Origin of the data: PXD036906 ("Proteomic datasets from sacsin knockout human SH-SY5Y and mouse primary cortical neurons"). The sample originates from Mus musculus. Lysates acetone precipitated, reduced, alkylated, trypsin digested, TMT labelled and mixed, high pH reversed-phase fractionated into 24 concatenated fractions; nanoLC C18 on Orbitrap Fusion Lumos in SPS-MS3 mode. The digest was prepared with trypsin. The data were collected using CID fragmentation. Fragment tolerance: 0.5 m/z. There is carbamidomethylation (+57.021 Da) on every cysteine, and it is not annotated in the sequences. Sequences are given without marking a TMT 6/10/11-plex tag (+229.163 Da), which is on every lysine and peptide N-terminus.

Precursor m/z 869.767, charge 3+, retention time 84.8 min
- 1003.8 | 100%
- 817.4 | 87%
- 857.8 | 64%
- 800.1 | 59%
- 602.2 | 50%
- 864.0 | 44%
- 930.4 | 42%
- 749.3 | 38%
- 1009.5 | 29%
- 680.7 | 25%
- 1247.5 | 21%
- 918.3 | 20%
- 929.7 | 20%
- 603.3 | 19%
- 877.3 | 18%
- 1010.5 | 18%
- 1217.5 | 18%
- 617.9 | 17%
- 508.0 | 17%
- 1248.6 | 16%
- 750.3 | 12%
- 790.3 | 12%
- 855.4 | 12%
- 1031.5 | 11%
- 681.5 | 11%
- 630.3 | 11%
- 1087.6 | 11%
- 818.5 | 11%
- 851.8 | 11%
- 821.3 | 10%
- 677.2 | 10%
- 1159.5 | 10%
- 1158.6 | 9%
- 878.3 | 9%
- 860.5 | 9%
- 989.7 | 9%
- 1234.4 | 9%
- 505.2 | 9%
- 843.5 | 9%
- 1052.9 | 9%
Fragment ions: {"505.2": "y4", "602.2": "y5", "749.3": "y6", "877.3": "y7", "1158.6": "y10", "630.3": "y11 2+", "680.7": "y12 2+", "677.2": "b4", "790.3": "b5", "918.3": "b6", "1031.5": "b7", "1247.5": "b9", "930.4": "b15 2+", "1003.8": "b16 2+", "1217.5": "b20 2+", "1087.6": "b18 2+ or y19-H2O 2+", "864.0": "precursor-H2O 3+", "603.3": "y5 isotope", "750.3": "y6 isotope", "878.3": "y7 isotope", "1248.6": "b9 isotope"}
Call: SVCTLQITDTTGSHQFPAMQR
Chance of being right: 0.99
Other candidates: none found
Mods: only the fixed ones; Elemental formula: C107[13C]4H180N31[15N]O36S2; Monoisotopic mass: 2606.2784 Da; Bonds covered: 12 of 20; Source protein: GTP-binding protein Di-Ras1 (Diras1, Q91Z61); Position in protein: 53-73; Measured neutral mass: 2606.279 Da